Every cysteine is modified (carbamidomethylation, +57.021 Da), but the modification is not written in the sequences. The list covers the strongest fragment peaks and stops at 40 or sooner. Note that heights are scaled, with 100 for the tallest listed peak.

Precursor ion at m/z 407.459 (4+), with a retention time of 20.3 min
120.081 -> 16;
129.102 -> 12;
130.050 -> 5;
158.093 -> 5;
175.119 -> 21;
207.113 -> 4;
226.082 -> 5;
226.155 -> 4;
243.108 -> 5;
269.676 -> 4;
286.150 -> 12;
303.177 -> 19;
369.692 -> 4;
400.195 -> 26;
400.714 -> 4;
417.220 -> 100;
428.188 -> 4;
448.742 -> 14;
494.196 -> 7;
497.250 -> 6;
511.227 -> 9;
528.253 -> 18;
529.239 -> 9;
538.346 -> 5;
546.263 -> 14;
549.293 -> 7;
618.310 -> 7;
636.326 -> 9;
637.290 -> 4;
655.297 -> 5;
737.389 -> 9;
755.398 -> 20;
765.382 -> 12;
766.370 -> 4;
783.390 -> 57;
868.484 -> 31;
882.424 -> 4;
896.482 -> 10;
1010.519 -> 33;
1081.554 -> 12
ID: KPWHSFINAENQR (near certain)
PTMs: none; Molecular formula: C73H107N23O20; Monoisotopic mass: 1625.8063 Da; Bonds covered: 10 of 12; Protein match: Casein kinase II subunit alpha (SMACR_02854, A0A8S8ZX55)
Peak assignments:
120.081 -> 16 (immonium F);
129.102 -> 12 (?);
130.050 -> 5 (?);
158.093 -> 5 (y1-NH3);
175.119 -> 21 (y1);
207.113 -> 4 (?);
226.082 -> 5 (?);
226.155 -> 4 (b2);
243.108 -> 5 (internal-NQ);
269.676 -> 4 (?);
286.150 -> 12 (y2-NH3);
303.177 -> 19 (y2);
369.692 -> 4 (?);
400.195 -> 26 (y3-NH3);
400.714 -> 4 (?);
417.220 -> 100 (y3);
428.188 -> 4 (?);
448.742 -> 14 (b7^2);
494.196 -> 7 (?);
497.250 -> 6 (b8-NH3^2);
511.227 -> 9 (?);
528.253 -> 18 (y4-H2O);
529.239 -> 9 (y4-NH3);
538.346 -> 5 (?);
546.263 -> 14 (y4);
549.293 -> 7 (b4);
618.310 -> 7 (b5-H2O);
636.326 -> 9 (b5);
637.290 -> 4 (?);
655.297 -> 5 (internal-PWHSF);
737.389 -> 9 (?);
755.398 -> 20 (a6);
765.382 -> 12 (b6-H2O);
766.370 -> 4 (b6-NH3);
783.390 -> 57 (b6);
868.484 -> 31 (a7);
882.424 -> 4 (?);
896.482 -> 10 (b7);
1010.519 -> 33 (b8);
1081.554 -> 12 (b9)

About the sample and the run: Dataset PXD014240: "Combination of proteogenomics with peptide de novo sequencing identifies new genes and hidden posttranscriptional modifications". This sample is of Sordaria macrospora origin. Conditions of this sample: strain: R19027 (wild type); genotype: wild type; genome: PRJNA391581; material: mycelium; time: 7 days; medium: BMM liquid medium; method: trypsin digestion, pH 8. The proteins had been digested by trypsin.